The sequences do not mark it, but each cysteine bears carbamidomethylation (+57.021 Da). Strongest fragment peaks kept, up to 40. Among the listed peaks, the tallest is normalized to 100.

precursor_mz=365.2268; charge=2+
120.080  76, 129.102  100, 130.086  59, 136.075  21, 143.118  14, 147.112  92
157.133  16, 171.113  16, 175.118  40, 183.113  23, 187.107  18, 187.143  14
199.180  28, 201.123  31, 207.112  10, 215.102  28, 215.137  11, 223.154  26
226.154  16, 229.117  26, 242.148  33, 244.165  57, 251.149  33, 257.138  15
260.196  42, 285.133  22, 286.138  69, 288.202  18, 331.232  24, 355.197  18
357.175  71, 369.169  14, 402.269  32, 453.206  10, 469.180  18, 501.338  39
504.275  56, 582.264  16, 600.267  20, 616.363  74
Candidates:
1. IDVAAIK | 0.99
Calculated mass: 728.4432 Da | Precursor error: -5.7 ppm | Bond coverage: 6 of 6 | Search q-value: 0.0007 | Protein match: KRR1 small subunit processome component homolog (Krr1, Q8BGA5) | Location: 340-346 | Taxon: Mus musculus | Order taken from the database: none
Ions assigned: 129.102 [y1-H2O+], 130.086 [y1-NH3+], 147.112 [y1+], 201.123 [a2+], 229.117 [b2+], 242.148 [int VAA], 260.196 [y2+], 286.138 [int DVA], 331.232 [y3+], 357.175 [int DVAA], 402.269 [y4+], 501.338 [y5+], 616.363 [y6+]

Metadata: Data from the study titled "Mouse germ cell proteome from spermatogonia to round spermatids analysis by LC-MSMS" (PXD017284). This sample is of Mus musculus origin. Sample conditions: material: male germ cells; fraction: fraction 2. Cleavage enzyme: trypsin. Instrument used: Q Exactive HF. Fragmentation used: HCD.